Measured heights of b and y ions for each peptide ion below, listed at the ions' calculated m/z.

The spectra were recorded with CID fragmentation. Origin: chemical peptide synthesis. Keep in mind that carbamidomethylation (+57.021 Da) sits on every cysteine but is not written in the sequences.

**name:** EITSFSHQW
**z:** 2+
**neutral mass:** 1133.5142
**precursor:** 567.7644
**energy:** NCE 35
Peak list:
'205.097': 17 y1
'243.134': 12 b2
'333.156': 6 y2
'344.182': 3 b3
'352.661': 2 y5++
'396.177': 8 y6++
'401.690': 2 b7++
'431.214': 3 b4
'446.701': 56 y7++
'465.719': 10 b8++
'470.215': 24 y3
'503.243': 6 y8++
'557.247': 100 y4

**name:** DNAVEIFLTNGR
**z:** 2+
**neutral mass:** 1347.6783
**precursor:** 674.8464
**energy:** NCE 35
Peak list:
'230.077': 13 b2
'232.140': 14 y2
'301.114': 30 b3
'346.183': 41 y3
'354.195': 2 y6++
'400.183': 30 b4
'447.231': 80 y4
'475.259': 1 y8++
'524.793': 4 y9++
'529.225': 23 b5
'560.315': 58 y5
'617.333': 17 y11++
'642.309': 52 b6
'707.383': 97 y6
'789.378': 31 b7
'820.468': 49 y7
'902.462': 48 b8
'949.510': 100 y8
'1003.509': 39 b9
'1048.579': 27 y9
'1117.552': 6 b10
'1119.616': 9 y10
'1174.574': 5 b11

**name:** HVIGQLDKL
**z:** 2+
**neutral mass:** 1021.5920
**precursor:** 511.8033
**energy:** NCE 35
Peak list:
'237.135': 49 b2
'260.197': 12 y2
'350.219': 10 b3
'375.224': 6 y3
'407.240': 2 b4
'446.256': 13 b8++
'488.308': 8 y4
'535.299': 13 b5
'616.366': 1 y5
'648.383': 24 b6
'673.388': 23 y6
'763.410': 52 b7
'786.472': 100 y7
'885.540': 15 y8
'891.505': 6 b8

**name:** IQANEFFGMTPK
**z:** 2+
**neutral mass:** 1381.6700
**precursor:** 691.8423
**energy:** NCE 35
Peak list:
'242.150': 14 b2
'244.166': 9 y2
'313.187': 6 b3
'345.213': 19 y3
'414.210': 3 y7++
'427.230': 3 b4
'476.254': 3 y4
'533.275': 15 y5
'556.273': 51 b5
'571.271': 6 y10++
'635.300': 17 y11++
'680.344': 17 y6
'703.341': 4 b6
'827.412': 31 y7
'850.409': 5 b7
'907.431': 3 b8
'956.455': 14 y8
'1038.471': 17 b9
'1070.498': 18 y9
'1139.519': 13 b10
'1141.535': 100 y10
'1236.572': 4 b11

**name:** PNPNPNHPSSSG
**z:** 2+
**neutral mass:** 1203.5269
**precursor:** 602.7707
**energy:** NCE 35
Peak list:
'212.103': 30 b2
'309.156': 2 b3
'423.199': 8 b4
'434.188': 34 y5
'434.707': 6 b8++
'478.223': 2 b9++
'497.223': 55 y10++
'520.251': 2 b5
'521.739': 3 b10++
'554.244': 21 y11++
'565.255': 2 b11++
'571.247': 7 y6
'634.294': 3 b6
'685.290': 1 y7
'771.353': 34 b7
'782.343': 37 y8
'896.386': 4 y9
'993.438': 100 y10

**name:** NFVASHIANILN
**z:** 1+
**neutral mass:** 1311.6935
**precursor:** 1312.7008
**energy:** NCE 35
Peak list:
'656.315': 7 b6
'657.393': 2 y6
'769.399': 26 b7
'794.452': 3 y7
'840.436': 16 b8
'881.484': 4 y8
'952.521': 4 y9
'954.479': 23 b9
'1051.589': 3 y10
'1067.563': 100 b10
'1180.647': 87 b11
'1198.658': 4 y11

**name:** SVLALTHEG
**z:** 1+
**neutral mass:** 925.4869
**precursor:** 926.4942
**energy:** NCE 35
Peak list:
'342.141': 10 y3
'443.188': 11 y4
'484.313': 3 b5
'556.273': 8 y5
'585.361': 5 b6
'627.310': 8 y6
'722.420': 19 b7
'740.394': 9 y7
'839.462': 1 y8
'851.462': 100 b8

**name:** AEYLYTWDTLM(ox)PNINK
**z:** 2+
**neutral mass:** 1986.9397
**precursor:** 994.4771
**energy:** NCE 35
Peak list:
'364.150': 5 b3
'374.240': 3 y3
'477.234': 5 b4
'488.283': 2 y4
'585.336': 100 y5
'640.298': 7 b5
'732.371': 44 y6
'741.345': 8 b6
'756.364': 1 y12++
'812.906': 1 y13++
'845.455': 11 y7
'894.437': 7 y14++
'927.425': 9 b7
'946.503': 14 y8
'1042.452': 5 b8
'1061.530': 32 y9
'1143.499': 5 b9
'1247.609': 25 y10
'1256.583': 13 b10
'1348.657': 28 y11
'1403.619': 51 b11
'1511.720': 14 y12
'1614.714': 2 b13
'1624.804': 2 y13
'1727.799': 9 b14
'1841.841': 2 b15

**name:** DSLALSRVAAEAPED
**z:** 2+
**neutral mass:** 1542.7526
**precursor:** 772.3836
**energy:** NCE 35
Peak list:
'263.087': 1 y2
'360.140': 52 y3
'431.177': 61 y4
'557.299': 1 b11++
'560.220': 12 y5
'592.817': 3 b12++
'631.257': 24 y6
'641.344': 2 b13++
'702.294': 5 y7
'705.865': 3 b14++
'743.405': 5 b7
'801.362': 2 y8
'842.473': 8 b8
'913.510': 45 b9
'984.547': 30 b10
'1044.496': 2 y10
'1113.590': 100 b11
'1184.627': 68 b12

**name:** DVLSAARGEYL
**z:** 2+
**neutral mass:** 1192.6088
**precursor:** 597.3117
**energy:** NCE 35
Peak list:
'215.103': 5 b2
'295.165': 33 y2
'328.187': 7 b3
'415.219': 5 b4
'450.233': 5 b9++
'481.229': 12 y4
'486.256': 4 b5
'490.264': 35 y9++
'531.764': 100 b10++
'539.798': 3 y10++
'557.293': 6 b6
'637.330': 8 y5
'708.367': 18 y6
'713.394': 20 b7
'770.416': 2 b8
'779.405': 11 y7
'866.437': 28 y8
'899.458': 72 b9
'979.521': 14 y9
'1062.521': 20 b10

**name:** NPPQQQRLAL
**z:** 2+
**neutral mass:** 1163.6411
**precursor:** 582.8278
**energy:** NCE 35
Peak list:
'203.139': 1 y2
'212.103': 3 b2
'425.220': 3 b7++
'472.324': 5 y4
'477.280': 54 y8++
'481.762': 11 b8++
'517.281': 69 b9++
'525.806': 100 y9++
'565.273': 21 b5
'600.383': 5 y5
'693.331': 1 b6
'728.441': 6 y6
'849.433': 1 b7
'856.500': 3 y7
'953.553': 18 y8

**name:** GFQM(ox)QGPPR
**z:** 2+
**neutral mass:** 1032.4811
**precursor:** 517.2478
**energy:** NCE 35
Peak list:
'175.119': 4 y1
'205.097': 5 b2
'272.172': 6 y2
'333.156': 5 b3
'351.174': 2 y6++
'369.224': 100 y3
'415.203': 46 y7++
'426.246': 40 y4
'480.191': 14 b4
'488.737': 4 y8++
'554.305': 17 y5
'608.250': 18 b5
'665.271': 54 b6
'701.340': 24 y6
'762.324': 2 b7
'829.398': 8 y7
'859.377': 2 b8

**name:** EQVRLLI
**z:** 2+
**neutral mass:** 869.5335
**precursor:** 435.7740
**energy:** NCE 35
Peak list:
'132.102': 86 y1
'245.186': 41 y2
'258.108': 18 b2
'313.685': 5 b5++
'357.177': 14 b3
'358.270': 18 y3
'370.227': 100 b6++
'513.278': 9 b4
'514.371': 73 y4
'613.440': 50 y5
'626.362': 14 b5
'739.446': 59 b6